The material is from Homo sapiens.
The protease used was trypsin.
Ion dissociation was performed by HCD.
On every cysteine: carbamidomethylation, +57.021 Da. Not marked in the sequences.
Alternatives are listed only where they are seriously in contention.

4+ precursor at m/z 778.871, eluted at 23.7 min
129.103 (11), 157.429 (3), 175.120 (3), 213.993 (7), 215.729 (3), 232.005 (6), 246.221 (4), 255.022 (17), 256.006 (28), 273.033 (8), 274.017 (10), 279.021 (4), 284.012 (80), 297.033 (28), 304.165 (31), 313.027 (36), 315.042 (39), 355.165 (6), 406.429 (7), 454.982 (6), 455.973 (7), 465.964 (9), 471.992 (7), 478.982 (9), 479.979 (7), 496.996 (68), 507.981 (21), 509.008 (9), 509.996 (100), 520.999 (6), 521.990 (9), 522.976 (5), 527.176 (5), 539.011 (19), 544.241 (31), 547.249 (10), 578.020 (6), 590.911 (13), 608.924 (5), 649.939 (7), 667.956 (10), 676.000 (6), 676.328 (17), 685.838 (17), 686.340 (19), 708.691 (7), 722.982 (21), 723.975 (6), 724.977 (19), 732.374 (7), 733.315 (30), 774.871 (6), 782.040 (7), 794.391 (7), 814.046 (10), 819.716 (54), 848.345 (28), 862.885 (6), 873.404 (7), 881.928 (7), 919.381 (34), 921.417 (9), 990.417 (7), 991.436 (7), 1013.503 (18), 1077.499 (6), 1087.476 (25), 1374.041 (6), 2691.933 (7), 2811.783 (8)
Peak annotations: 175.12 [y1]; 304.17 [y2]; 355.17 [internal PAAD]; 544.24 [y10^2]; 547.25 [y4]; 676.00 [b20^3]; 733.32 [y6]; 819.72 [y24^3]; 848.35 [y7]; 919.38 [y8]; 921.42 [y19^2]; 990.42 [y9]; 1013.50 [b20^2]; 1087.48 [y10]
Hits:
* EAQAQKDKDKEAGEKPSGGAPAADGEQDER (confidence 90%)
Molecular formula: C125H202N40O53 | Calculated mass: 3111.4341 Da | Cleavages seen: 10 of 29 | Source protein: H2.0-like homeobox protein (HLX, Q14774) | Protein positions: 336-365